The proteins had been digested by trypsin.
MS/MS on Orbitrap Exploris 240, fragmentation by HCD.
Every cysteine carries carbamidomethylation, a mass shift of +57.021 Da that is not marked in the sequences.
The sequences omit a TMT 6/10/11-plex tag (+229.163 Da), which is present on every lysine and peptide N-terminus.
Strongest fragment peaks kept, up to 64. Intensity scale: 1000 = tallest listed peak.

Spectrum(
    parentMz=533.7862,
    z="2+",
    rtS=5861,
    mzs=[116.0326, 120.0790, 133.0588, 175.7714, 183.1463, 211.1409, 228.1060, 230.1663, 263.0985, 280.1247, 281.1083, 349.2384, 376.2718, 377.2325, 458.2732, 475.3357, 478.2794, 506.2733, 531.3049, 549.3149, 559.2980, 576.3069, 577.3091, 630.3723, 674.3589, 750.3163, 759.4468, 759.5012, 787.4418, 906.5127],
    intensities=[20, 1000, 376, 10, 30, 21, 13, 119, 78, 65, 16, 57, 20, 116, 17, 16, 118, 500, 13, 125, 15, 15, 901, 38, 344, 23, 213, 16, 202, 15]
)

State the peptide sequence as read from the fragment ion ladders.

For precursor m/z 533.7862 and charge 2+: neutral mass 1065.558 Da.

b-ion series, N-terminus onward, starting at 1.007 (a proton):
b1 377.2325: +376.2252 = F with the terminal +229.16
b2 506.2733: +129.0408 = E
b3 577.3091: +71.0358 = A
b4 674.3589: +97.0498 = P
b5 787.4418: +113.0829 = L/I
Step from the final b ion to the whole peptide (MH+ - H2O): 261.11 = perhaps F + N (order unknown)

Result: FEAPL<261.11>, incomplete where a mass is shown. Any L could be I.

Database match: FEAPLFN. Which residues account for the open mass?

Gap 261.11 -> FN (261.111)
Its calculated mass is 1065.570 Da, and the precursor gives 1065.558.

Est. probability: 0.99
Assigned peaks:
- y1-NH3, 116.0326
- immonium F, 120.0790
- y1, 133.0588
- int PL-CO, 183.1463
- int PL, 211.1409
- cleaved tag, 230.1663
- y2-NH3, 263.0985
- y2, 280.1247
- a1, 349.2384
- b1, 377.2325
- a2, 478.2794
- b2, 506.2733
- a3, 549.3149
- b3-H2O, 559.2980
- b3, 577.3091
- b4, 674.3589
- a5, 759.4468
- b5, 787.4418